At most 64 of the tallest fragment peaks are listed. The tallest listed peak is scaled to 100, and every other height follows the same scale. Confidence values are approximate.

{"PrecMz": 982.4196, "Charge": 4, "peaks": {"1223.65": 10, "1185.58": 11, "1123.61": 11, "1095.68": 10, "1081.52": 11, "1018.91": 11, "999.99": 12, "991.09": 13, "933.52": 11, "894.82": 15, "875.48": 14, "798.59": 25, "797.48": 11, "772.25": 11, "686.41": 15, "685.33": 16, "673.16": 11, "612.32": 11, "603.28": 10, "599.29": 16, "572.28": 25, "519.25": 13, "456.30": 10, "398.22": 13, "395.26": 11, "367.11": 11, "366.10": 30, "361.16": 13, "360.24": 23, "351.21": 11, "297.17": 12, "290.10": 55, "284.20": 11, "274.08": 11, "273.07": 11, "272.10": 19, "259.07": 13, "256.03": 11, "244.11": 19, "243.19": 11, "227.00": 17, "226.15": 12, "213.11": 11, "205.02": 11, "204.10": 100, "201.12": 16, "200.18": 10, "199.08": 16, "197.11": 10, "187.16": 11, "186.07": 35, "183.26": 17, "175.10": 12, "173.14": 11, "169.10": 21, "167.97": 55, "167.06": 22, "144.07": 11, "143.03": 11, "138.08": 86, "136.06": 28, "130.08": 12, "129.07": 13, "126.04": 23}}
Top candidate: unidentified
Neutral mass: 3925.649 Da

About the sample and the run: organism=Mus musculus. These spectra were measured on Orbitrap Fusion Lumos. Fragment m/z values are accurate only to about 0.5.